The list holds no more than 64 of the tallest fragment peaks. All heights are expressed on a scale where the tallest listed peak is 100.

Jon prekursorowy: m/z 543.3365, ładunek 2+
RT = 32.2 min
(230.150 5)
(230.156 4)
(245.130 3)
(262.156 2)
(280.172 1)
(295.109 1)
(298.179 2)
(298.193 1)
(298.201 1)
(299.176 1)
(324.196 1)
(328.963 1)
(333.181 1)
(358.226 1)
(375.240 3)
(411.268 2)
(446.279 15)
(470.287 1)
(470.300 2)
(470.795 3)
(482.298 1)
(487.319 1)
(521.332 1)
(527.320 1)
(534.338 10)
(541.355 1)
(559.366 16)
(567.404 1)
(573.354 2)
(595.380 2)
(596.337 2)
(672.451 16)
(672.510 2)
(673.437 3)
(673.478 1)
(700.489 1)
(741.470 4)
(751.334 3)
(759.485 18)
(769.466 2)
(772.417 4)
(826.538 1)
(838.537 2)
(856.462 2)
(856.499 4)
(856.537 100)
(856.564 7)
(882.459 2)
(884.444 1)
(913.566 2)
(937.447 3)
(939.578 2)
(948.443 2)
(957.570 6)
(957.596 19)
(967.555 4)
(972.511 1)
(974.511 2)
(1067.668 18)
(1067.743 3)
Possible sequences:
* KTPSILALSR | 99%
Mods: none | Monoisotopic mass: 1084.6604 Da | Precursor error: -1.8 ppm | Explained intensity: 64% | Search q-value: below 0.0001 | Measured neutral mass: 1084.658 Da | Stretches of unproven order: S9-R10
Peak assignments: 262.16 = y2, 375.24 = y3, 446.28 = y4, 559.37 = y5, 672.45 = y6, 759.49 = y7, 856.54 = y8, 957.57 = y9, 230.15 = b2, 527.32 = b5, 245.13 = y2-NH3, 541.36 = y5-H2O, 741.47 = y7-H2O, 838.54 = y8-H2O, 939.58 = y9-H2O, 470.29 = y9-H2O^2+, 534.34 = p-H2O^2+, 298.18 = internal PSI, 411.27 = internal PSIL

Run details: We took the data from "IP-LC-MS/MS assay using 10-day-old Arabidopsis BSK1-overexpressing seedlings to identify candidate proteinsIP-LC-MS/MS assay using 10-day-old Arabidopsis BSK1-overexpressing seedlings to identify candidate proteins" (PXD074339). The biological source of the sample is Arabidopsis thaliana. Recorded for this sample: material: seedlings; time: 10 days; extract: anti-GFP immunoprecipitation. The proteins were cleaved with trypsin. Measured on timsTOF Pro (CID).